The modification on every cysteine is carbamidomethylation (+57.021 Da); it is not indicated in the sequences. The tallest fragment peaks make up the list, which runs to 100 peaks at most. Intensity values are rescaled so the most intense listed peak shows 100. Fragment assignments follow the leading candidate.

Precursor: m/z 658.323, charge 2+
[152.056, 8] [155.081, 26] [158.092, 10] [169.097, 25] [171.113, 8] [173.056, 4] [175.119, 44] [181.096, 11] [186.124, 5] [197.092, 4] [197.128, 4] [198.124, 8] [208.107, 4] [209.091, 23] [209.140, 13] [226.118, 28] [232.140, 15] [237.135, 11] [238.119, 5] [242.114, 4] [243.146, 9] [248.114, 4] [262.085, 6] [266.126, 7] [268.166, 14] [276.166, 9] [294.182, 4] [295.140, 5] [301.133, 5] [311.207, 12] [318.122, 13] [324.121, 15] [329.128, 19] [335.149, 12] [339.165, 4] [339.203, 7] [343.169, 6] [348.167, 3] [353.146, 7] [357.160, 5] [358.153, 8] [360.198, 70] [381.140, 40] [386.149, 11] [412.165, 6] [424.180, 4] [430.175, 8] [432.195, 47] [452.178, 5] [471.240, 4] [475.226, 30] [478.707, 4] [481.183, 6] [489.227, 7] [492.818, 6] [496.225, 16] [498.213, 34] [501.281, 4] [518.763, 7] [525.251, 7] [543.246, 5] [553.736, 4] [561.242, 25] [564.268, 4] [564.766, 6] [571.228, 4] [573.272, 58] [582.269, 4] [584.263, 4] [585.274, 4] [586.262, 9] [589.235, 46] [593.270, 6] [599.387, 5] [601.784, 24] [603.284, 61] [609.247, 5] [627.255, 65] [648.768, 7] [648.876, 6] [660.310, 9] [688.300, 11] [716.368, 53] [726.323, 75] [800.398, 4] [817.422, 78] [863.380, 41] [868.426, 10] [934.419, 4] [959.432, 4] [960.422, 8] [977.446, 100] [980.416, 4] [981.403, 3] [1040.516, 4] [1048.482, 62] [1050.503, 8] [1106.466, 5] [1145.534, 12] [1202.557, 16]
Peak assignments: [(175.119, "y1 +R"), (232.140, "y2 +G"), (360.198, "y3 +Q"), (475.226, "y4 +D"), (603.284, "y5 +Q"), (716.368, "y6 +I"), (817.422, "y7 +T"), (977.446, "y8 +C"), (489.227, "y8++"), (1048.482, "y9 +A"), (1145.534, "y10 +P"), (573.272, "y10++"), (1202.557, "y11 +G"), (601.784, "y11++"), (171.113, "b2 +IG"), (268.166, "b3 +P"), (339.203, "b4 +A"), (158.092, "y1-NH3"), (343.169, "y3-NH3"), (585.274, "y5-H2O"), (586.262, "y5-NH3"), (959.432, "y8-H2O"), (960.422, "y8-NH3"), (564.268, "y10-H2O++"), (593.270, "y11-NH3++"), (582.269, "b6-H2O"), (311.207, "a4"), (155.081, "int. GP"), (169.097, "int. PA"), (226.118, "int. GPA"), (262.085, "int. CT"), (329.128, "int. PAC"), (386.149, "int. GPAC"), (430.175, "int. PACT")]
Top candidate: IGPACTIQDQGR
Match confidence: 99%
Also possible: none
Modifications: only the fixed ones | Formula: C53H90N18O19S | Theoretical neutral mass: 1314.6350 Da | Intensity explained: 53% | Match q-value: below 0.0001 | From protein: Urea amidolyase-like protein (SPO3660, Q5LMA3) | Residues: 8-19 | Neutral mass: 1314.631 Da | Order taken from the database: none

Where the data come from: Species listed for the study: Alteromonas macleodii and Ruegeria pomeroyi DSS-3. Conditions of this sample: strain: DSS-3; material: cells; medium: glucose + acetate. enzyme=trypsin. Acquired on Orbitrap Fusion.